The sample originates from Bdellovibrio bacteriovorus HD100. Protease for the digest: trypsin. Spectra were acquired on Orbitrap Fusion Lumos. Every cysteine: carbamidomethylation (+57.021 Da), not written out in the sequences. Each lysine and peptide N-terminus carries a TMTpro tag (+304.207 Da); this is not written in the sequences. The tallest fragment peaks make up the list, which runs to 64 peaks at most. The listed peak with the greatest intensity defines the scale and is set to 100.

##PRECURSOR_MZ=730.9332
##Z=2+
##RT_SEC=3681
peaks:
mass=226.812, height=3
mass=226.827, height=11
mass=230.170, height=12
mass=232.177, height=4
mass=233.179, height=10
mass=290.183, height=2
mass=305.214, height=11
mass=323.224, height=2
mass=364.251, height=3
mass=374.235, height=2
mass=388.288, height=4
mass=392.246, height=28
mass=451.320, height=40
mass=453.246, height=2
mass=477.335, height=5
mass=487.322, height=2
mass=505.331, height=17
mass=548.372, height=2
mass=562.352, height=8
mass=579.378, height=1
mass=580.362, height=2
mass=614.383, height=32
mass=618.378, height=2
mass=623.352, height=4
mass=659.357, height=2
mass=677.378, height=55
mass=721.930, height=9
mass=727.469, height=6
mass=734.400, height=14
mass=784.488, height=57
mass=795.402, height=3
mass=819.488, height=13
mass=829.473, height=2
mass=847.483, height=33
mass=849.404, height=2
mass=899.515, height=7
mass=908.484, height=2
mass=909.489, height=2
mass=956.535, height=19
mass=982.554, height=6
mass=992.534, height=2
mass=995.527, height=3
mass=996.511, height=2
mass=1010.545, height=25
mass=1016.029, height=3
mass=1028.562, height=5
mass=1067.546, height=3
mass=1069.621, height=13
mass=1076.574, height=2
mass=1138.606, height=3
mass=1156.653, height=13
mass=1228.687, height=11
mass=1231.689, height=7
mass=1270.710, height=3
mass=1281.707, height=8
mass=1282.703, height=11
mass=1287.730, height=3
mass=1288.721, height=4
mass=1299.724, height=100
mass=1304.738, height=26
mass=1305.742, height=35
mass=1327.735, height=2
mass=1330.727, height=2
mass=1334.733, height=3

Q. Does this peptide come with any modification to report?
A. No.

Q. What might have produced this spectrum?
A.
  SLGDGLYK, probability 99%

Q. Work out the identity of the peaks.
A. 784.488 y4 | 677.378 b4 | 451.320 y1 | 847.483 b6 | 614.383 y2 | 392.246 b1 | 1010.545 b7 | 956.535 y6 | 505.331 b2 | 734.400 b5 | 1069.621 y7 | 819.488 a6 | 305.214 cleaved tag | 721.930 parent-H2O^2 | 562.352 b3 | 899.515 y5 | 982.554 a7 | 727.469 y3 | 477.335 a2 | 364.251 a1 | 487.322 b2-H2O | 992.534 b7-H2O | 829.473 b6-H2O

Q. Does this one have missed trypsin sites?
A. None were missed.